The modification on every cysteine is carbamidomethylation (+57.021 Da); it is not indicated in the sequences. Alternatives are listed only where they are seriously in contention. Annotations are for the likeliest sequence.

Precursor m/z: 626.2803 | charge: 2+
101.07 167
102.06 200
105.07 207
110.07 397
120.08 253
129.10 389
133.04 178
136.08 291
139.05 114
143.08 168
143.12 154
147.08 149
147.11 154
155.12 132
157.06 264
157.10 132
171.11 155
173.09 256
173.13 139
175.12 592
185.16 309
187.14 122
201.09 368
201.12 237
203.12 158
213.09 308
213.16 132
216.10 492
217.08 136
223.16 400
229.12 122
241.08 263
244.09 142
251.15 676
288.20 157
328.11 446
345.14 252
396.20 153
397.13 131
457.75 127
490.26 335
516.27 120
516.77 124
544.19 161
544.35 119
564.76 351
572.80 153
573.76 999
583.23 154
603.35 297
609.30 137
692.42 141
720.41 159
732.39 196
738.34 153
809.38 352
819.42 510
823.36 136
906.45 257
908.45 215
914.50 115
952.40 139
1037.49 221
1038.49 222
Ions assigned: y1 +R at 175.12 | y6 at 823.36 | y7 +E at 952.40 | b2 +AE at 201.09 | a2 at 173.09 | imm. Q at 101.07 | imm. E at 102.06 | imm. F at 120.08
Possible identities:
  AEVEQDFEER, 0.90
Modified residues: none; Chemical formula: C52H78N14O22; Monoisotopic mass: 1250.5415 Da; Intensity explained: 14%; Cleavages seen: 4 of 9; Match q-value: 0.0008; Source protein: Uncharacterized protein (GL50803_0011152, A8BV18); Protein's organism: Giardia intestinalis

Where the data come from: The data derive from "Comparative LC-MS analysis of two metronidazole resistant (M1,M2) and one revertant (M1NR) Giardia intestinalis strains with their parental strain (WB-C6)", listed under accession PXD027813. The sample is from Giardia lamblia ATCC 50803. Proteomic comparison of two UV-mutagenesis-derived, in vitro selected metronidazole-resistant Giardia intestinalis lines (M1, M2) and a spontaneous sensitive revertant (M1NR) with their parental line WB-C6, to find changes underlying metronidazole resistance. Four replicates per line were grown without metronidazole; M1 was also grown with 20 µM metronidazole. The sample: material: trophozoite cells; medium: TYI-S-33; strain: WB-C6; genotype: parental, metronidazole sensitive. The proteins underwent trypsin digestion. Note that the data were acquired on Q Exactive Plus with HCD fragmentation.